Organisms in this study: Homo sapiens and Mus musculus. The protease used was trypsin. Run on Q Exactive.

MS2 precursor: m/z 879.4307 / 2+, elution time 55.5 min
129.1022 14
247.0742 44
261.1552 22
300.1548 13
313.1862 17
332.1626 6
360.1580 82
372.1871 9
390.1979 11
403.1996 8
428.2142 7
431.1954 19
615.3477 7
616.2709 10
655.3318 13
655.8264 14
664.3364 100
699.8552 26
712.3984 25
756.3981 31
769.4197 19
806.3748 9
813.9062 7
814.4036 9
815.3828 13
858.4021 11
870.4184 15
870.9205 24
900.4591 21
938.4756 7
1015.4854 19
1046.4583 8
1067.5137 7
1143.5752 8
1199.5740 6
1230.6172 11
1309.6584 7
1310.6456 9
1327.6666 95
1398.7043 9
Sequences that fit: {"MDLAPSKDMGPPKENK": 0.99}
Modifications: none
Chemical formula: C74H124N20O25S2
Monoisotopic mass: 1756.8488 Da
Explained intensity: 96%
Bonds covered: 14 of 15
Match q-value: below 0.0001
Protein match: Microtubule-associated protein 4 (MAP4, P27816)
Protein's organism: Homo sapiens
Order not shown by the fragments: P12-K13
Peaks accounted for: 129.10 y1-H2O; 247.07 b2; 261.16 y2; 300.15 internal DLA; 313.19 internal PSK; 332.16 a3; 360.16 b3; 372.19 y3-H2O; 390.20 y3; 403.20 a4; 428.21 internal PSKD; 431.20 b4; 615.35 y5; 616.27 internal PSKDMG; 655.33 y12-H2O(2+); 655.83 y12-NH3(2+); 664.34 y12(2+); 699.86 y13(2+); 712.40 y6; 756.40 y14(2+); 769.42 y7; 806.37 b15(2+); 813.91 y15(2+); 814.40 y15(2+)+i; 858.40 b8; 870.42 parent-H2O(2+); 870.92 parent-NH3(2+); 900.46 y8; 1015.49 y9; 1046.46 b10; 1143.58 y10; 1230.62 y11; 1309.66 y12-H2O; 1310.65 y12-NH3; 1327.67 y12; 1398.70 y13